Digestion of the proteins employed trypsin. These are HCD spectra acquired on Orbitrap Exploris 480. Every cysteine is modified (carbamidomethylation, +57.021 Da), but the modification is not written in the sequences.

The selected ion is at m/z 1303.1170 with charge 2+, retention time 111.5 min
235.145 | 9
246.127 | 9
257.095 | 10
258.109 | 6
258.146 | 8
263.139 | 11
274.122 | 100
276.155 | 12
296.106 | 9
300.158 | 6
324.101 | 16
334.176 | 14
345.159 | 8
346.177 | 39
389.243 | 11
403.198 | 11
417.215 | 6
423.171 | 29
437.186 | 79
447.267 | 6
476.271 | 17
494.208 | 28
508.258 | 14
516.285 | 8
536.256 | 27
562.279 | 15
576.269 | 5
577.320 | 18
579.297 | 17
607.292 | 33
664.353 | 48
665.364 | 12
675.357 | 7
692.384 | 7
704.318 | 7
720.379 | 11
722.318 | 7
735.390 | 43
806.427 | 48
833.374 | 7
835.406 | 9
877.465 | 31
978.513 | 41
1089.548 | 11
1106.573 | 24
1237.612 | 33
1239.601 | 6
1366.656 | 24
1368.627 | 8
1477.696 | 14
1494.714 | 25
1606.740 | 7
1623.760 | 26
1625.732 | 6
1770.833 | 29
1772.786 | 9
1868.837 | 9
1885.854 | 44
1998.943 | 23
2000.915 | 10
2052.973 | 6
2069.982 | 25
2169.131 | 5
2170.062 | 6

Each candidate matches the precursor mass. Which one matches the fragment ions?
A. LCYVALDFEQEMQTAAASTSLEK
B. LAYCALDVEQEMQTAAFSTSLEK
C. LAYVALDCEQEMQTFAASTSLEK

A, that is, LCYVALDFEQEMQTAAASTSLEK. Matched fragment ions of the b and y series: 25 for A, 5 for B and 8 for C.

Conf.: 0.99
Annotated peaks: 235.15 (internal-YV-CO), 246.13 (a2), 258.11 (internal-EQ), 258.15 (y2-H2O), 263.14 (internal-YV), 274.12 (b2), 276.16 (y2), 296.11 (internal-CY-CO), 300.16 (internal-ALD), 324.10 (internal-CY), 334.18 (internal-YVA), 389.24 (y3), 423.17 (internal-CYV), 437.19 (b3), 476.27 (y4), 494.21 (internal-CYVA), 508.26 (a4), 536.26 (b4), 577.32 (y5), 579.30 (a5), 607.29 (b5), 664.35 (y6), 692.38 (a6), 720.38 (b6), 735.39 (y7), 806.43 (y8), 835.41 (b7), 877.47 (y9), 978.51 (y10), 1089.55 (y11-NH3), 1106.57 (y11), 1237.61 (y12), 1366.66 (y13), 1368.63 (b11), 1477.70 (y14-NH3), 1494.71 (y14), 1606.74 (y15-NH3), 1623.76 (y15), 1770.83 (y16), 1868.84 (y17-NH3), 1885.85 (y17), 1998.94 (y18), 2069.98 (y19)